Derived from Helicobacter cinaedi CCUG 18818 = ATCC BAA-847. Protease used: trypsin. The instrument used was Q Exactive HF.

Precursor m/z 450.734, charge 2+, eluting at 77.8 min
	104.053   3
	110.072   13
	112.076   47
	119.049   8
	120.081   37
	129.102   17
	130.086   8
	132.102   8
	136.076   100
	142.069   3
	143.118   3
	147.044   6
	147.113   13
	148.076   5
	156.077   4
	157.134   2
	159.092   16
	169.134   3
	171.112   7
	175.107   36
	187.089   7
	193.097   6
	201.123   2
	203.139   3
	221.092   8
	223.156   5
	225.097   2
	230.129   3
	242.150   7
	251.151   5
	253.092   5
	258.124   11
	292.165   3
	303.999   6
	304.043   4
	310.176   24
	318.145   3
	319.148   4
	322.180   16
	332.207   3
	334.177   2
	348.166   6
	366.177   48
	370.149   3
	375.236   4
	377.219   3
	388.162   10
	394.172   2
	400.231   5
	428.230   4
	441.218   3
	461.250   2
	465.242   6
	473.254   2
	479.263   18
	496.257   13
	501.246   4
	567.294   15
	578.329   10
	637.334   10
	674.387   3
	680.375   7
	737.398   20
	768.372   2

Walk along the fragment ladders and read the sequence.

Precursor record: m/z 450.734 | charge 2+ | neutral mass 899.453 Da.

y ladder, read from the C-terminal end, beginning with water plus a proton (19.018):
y1 147.113: +128.095 = K
y2 310.176: +163.063 = Y
y3 496.257: +186.081 = W
y4 567.294: +71.037 = A
y5 680.375: +113.081 = L/I
y6 737.398: +57.023 = G
The whole peptide (MH+) lies 163.06 above the last y ion, matching Y

Take a proton (1.007) as the start and read the b series from the N-terminus:
b2 221.092: +220.085 = possibly G + Y
b3 334.177: +113.085 = L/I

The matched peptide reads YGIAWYK and has a calculated mass of 899.454 Da. These steps cannot tell L from I.

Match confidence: secure, 99%
Peak labels:
- y1, 147.113
- y2, 310.176
- y3, 496.257
- y4, 567.294
- y5, 680.375
- y6, 737.398
- b2, 221.092
- b3, 334.177
- y1-H2O, 129.102
- y1-NH3, 130.086
- y2-H2O, 292.165
- a2, 193.097
- int GIA, 242.150
- int GIAW, 428.230
- Imm-Y, 136.076
- Imm-W, 159.092